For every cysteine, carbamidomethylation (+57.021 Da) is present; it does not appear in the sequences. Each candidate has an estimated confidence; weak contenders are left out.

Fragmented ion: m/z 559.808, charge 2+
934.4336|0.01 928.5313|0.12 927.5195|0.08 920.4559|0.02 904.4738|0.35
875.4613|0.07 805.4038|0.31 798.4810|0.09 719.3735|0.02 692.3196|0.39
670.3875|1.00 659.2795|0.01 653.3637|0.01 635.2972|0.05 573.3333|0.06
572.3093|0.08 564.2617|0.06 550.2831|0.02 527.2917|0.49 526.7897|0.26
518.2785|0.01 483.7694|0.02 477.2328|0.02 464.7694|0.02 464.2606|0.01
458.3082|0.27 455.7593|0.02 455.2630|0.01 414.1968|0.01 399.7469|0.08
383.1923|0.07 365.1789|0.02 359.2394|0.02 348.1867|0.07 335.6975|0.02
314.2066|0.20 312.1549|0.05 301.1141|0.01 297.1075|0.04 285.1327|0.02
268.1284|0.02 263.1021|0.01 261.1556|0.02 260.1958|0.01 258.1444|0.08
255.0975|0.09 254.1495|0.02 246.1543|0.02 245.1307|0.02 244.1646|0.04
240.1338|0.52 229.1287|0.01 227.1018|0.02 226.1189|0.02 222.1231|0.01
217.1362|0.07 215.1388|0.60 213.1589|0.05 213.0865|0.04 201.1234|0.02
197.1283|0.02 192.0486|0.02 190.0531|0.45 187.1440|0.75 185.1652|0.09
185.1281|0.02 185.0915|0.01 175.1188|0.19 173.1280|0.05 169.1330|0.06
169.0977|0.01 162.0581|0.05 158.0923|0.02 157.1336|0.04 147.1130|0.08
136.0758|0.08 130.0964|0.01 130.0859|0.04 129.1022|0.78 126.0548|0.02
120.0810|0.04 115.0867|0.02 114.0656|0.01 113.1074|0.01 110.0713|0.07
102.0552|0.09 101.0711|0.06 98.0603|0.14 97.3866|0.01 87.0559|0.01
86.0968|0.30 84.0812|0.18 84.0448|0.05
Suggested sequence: TIVLGASESNK, probability 0.99
PTMs: none
Molecular formula: C47H83N13O18
Theoretical neutral mass: 1117.5979 Da
Explained intensity: 44%
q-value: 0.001
Protein match: Peptidase M24 domain-containing protein (NEZAVI_LOCUS12516, A0A9P0HM83)
Location: 123-133
Organism: Nezara viridula
Neutral mass: 1117.601 Da
Stretches of unproven order: T1-I2
Peak identities: [(84.0448, "imm E-H2O"), (84.0812, "imm K-NH3"), (86.0968, "imm L/I"), (87.0559, "imm N"), (102.0552, "imm E"), (129.1022, "y1-H2O+"), (130.0859, "y1-NH3+"), (147.1130, "y1+"), (187.1440, "a2+"), (197.1283, "b2-H2O+"), (215.1388, "b2+"), (261.1556, "y2+"), (314.2066, "b3+"), (348.1867, "y3+"), (477.2328, "y4+"), (564.2617, "y5+"), (635.2972, "y6+"), (692.3196, "y7+"), (805.4038, "y8+"), (904.4738, "y9+")]

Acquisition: This sample is of Nezara viridula origin. Recorded for this sample: material: salivary glands; sex and stage: mature female; extract: soluble protein extract, trypsin digest. Digested with trypsin. Acquisition instrument: Q Exactive Plus.